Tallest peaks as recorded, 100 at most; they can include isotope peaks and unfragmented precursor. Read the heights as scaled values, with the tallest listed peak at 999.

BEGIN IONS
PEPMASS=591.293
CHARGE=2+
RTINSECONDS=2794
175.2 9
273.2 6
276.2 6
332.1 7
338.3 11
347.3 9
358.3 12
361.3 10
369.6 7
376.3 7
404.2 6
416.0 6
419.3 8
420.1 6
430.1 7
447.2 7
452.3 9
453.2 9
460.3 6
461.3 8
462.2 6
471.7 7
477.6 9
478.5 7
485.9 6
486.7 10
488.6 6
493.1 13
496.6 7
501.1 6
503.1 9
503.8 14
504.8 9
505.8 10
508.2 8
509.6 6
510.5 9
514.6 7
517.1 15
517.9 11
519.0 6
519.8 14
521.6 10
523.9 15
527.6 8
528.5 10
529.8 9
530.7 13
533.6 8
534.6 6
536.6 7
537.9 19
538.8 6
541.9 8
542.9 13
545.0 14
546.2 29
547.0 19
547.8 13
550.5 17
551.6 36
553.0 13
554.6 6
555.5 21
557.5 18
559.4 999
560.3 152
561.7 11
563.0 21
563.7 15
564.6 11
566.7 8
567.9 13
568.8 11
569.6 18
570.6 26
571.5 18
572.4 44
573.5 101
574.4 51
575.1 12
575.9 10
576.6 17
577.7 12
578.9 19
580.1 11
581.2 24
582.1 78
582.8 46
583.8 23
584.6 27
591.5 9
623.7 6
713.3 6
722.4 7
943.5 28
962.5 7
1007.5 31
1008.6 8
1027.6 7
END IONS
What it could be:
- [TMT6plex]-QQAM[Oxidation]TSDR (0.90)
Elemental formula: C43[13C]4H81N14[15N]O18S
Calculated mass: 1180.5709 Da
Bonds covered: 1 of 7
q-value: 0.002
From protein: HAD family hydrolase (Synpcc7942_0627, Q31QL0)
Order taken from the database: Q1-D7
What each peak is:
b7 1007.5
b7 isotope 1008.6

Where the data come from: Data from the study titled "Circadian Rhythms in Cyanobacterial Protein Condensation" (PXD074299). The biological source of the sample is Synechococcus elongatus PCC 7942 = FACHB-805. Experimental condition: strain: PCC 7942; time: dawn; extract: soluble supernatant fraction. Digestion enzyme: trypsin. Measured on Orbitrap Fusion Lumos (CID). The fragment scans are low resolution (about ±0.5 m/z).